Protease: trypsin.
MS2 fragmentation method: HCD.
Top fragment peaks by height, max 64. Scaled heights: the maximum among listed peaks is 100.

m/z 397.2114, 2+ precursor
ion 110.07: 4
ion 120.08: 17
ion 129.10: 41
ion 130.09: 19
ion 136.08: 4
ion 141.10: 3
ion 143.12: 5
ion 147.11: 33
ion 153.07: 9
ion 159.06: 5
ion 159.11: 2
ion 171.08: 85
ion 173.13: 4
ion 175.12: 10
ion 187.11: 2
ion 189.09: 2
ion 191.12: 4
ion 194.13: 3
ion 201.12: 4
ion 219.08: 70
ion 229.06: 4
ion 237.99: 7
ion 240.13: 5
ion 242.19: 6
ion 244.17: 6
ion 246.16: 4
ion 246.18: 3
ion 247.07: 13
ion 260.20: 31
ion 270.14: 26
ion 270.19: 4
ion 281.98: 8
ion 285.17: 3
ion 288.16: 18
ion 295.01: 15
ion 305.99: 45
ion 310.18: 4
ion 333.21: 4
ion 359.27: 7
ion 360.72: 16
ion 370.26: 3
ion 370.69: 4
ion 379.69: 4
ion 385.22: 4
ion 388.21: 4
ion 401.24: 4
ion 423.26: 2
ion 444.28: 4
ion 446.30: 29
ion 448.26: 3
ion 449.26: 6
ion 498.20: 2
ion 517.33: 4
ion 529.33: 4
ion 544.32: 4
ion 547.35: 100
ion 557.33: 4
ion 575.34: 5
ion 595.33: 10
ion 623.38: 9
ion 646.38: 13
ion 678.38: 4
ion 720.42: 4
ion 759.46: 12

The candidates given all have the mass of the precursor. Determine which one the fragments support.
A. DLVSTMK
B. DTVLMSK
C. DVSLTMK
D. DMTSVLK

D fits best. Per candidate, the matched b and y ions number 2 for A, 2 for B, 2 for C and 7 for D.

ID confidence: 99%
Labelled peaks: 547.35 y5 | 219.08 a2 | 129.10 y1-H2O | 147.11 y1 | 260.20 y2 | 446.30 y4 | 270.14 int(TSV-H2O) | 130.09 y1-NH3 | 288.16 int(TSV) | 247.07 b2 | 359.27 y3 | 242.19 y2-H2O | 401.24 int(TSVL) | 678.38 y6 | 529.33 y5-H2O | 229.06 b2-H2O | 388.21 parent-H2O²⁺